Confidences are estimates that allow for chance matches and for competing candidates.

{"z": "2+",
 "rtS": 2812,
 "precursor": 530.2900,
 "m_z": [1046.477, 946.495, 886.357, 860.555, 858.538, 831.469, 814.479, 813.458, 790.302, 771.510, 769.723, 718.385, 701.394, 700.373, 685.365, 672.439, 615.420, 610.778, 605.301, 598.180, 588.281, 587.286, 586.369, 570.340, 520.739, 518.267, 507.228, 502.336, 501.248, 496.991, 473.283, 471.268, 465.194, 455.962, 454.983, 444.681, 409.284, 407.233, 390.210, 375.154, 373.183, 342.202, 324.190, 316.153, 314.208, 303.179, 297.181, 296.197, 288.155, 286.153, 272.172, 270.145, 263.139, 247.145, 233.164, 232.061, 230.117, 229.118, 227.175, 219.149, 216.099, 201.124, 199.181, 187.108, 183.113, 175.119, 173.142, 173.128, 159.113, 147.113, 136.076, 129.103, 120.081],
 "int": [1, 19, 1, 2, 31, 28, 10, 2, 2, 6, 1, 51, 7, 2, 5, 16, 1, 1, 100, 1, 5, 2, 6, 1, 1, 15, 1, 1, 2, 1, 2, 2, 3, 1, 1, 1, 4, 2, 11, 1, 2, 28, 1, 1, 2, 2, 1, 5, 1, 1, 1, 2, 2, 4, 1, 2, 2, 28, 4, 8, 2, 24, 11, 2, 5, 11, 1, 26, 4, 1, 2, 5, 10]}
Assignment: LDLLSQSQR, probable
PTMs: none | Chemical formula: C44H78N14O16 | Calculated mass: 1058.5720 Da | Matched intensity: 63% | Protein match: Regulator of G-protein signaling 8 (RGS8, P57771) | Taxon: Homo sapiens | Measured neutral mass: 1058.565 Da
Assignments: 175.12 = y1, 199.18 = int. LL-CO, 201.12 = a2, 216.10 = int. SQ, 227.18 = int. LL, 229.12 = b2, 286.15 = y2-NH3, 303.18 = y2, 314.21 = a3, 324.19 = b3-H2O, 342.20 = b3, 373.18 = y3-NH3, 390.21 = y3, 407.23 = y7-H2O^2, 518.27 = y4, 587.29 = y5-H2O, 605.30 = y5, 700.37 = y6-H2O, 718.39 = y6, 813.46 = y7-H2O, 831.47 = y7, 946.50 = y8

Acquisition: Source organism: Homo sapiens. The fragmentation method was HCD.